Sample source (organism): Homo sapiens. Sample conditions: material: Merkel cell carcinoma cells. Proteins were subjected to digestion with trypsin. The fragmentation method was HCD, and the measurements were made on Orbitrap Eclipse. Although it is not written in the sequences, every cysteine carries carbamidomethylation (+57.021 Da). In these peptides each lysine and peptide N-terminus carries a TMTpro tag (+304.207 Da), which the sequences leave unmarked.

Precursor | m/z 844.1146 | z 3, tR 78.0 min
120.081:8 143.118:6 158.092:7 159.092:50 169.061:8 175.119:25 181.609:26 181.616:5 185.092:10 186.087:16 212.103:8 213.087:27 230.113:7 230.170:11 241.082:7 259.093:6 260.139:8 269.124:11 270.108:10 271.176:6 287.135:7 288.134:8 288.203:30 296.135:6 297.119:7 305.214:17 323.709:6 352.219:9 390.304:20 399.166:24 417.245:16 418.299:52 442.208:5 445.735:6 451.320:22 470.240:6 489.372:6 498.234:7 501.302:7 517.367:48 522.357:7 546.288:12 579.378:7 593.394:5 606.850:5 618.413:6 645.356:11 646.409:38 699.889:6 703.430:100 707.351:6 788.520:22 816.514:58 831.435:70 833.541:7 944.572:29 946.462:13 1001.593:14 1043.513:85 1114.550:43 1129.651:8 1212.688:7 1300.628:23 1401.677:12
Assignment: LVEGLQGQTWAPDWVEELR (confident)
Mods: only the fixed ones | Theoretical neutral mass: 2529.3188 Da | Explained intensity: 83% | Bond coverage: 18 of 18 | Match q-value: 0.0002 | Protein match: 2-hydroxyacyl-CoA lyase 2 (ILVBL, A1L0T0) | Location: 405-423 | Neutral mass: 2529.322 Da | Residues whose order the peaks leave open: none
Explained peaks: 158.092 y1-NH3+; 159.092 imm(W); 175.119 y1+; 185.092 internal-PD-CO; 186.087 internal-QG; 212.103 internal-QT-H2O; 213.087 internal-PD; 230.113 internal-QT; 241.082 internal-EE-H2O; 259.093 internal-EE; 260.139 internal-TW-CO; 269.124 internal-GQT-H2O; 271.176 y2-NH3+; 287.135 internal-GQT; 288.134 internal-TW; 288.203 y2+; 305.214 intact tag; 390.304 a1+; 399.166 internal-PDW; 417.245 y3+; 418.299 b1+; 489.372 a2+; 498.234 internal-PDWV; 517.367 b2+; 546.288 y4+; 618.413 a3+; 645.356 y5+; 646.409 b3+; 703.430 b4+; 788.520 a5+; 816.514 b5+; 831.435 y6+; 944.572 b6+; 946.462 y7+; 1001.593 b7+; 1043.513 y8+; 1114.550 y9+; 1129.651 b8+; 1212.688 b9-H2O+; 1300.628 y10+; 1401.677 y11+